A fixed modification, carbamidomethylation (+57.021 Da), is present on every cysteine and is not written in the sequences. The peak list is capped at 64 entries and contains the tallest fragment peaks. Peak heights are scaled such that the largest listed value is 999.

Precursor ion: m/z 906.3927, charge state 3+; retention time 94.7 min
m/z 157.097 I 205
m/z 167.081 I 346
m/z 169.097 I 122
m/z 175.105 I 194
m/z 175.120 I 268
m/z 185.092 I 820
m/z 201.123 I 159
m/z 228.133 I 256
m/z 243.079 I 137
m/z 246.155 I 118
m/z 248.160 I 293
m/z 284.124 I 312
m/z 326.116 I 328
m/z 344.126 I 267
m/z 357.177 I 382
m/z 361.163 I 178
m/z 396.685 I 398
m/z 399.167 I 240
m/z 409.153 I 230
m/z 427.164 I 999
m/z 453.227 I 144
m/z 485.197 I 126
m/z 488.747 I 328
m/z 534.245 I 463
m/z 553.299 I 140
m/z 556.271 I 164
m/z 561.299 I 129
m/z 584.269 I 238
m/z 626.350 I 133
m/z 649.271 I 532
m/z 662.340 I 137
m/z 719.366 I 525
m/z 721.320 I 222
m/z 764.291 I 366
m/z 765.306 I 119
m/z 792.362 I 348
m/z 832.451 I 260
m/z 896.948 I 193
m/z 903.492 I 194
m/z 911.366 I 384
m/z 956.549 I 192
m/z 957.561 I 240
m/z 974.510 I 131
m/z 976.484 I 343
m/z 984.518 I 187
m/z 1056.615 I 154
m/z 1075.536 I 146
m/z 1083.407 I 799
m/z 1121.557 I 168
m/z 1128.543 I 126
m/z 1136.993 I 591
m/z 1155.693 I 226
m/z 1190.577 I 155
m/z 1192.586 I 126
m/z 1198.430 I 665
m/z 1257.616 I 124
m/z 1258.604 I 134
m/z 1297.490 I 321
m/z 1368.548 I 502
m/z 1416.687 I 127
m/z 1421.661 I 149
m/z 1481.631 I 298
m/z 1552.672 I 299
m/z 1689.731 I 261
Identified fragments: {"y1 +R": 175.12, "y2 +A": 246.16, "y4 +CQ": 534.25, "y5 +D": 649.27, "y6 +D": 764.29, "y7 +F": 911.37, "y9 +GD": 1083.41, "y10 +D": 1198.43, "y11 +V": 1297.49, "y12 +A": 1368.55, "y13 +L": 1481.63, "y14 +A": 1552.67, "y15 +H": 1689.73, "y21^2": 1136.99, "b2 +(-17.03)-QM": 243.08, "b3 +T": 344.13, "b3-H2O": 326.12, "b4-H2O": 427.16, "internal-PA": 169.10, "internal-PAD": 284.12, "internal-PADSN": 485.20, "internal-PADSNV": 584.27}
What it could be:
  (-17.03)-QMTTPADSNVHALAVDGDFDDCQAR, probability 99%
Modified residues: cyclisation to pyroglutamate on the N-terminus | Calculated monoisotopic mass: 2716.1493 Da | Error: +2.5 ppm | Share of listed intensity explained: 47% | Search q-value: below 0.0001 | Organism: Ruegeria pomeroyi | Measured neutral mass: 2716.156 Da | Order not fixed by the main ion series: Q1-M2, P5-V10, G17-D18, C22-Q23

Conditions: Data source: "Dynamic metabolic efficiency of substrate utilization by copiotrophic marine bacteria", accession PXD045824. Species in the dataset: Alteromonas macleodii and Ruegeria pomeroyi DSS-3. Experimental condition: strain: DSS-3; material: cells; medium: acetate. Proteins were proteolysed with trypsin. The data come from Orbitrap Fusion.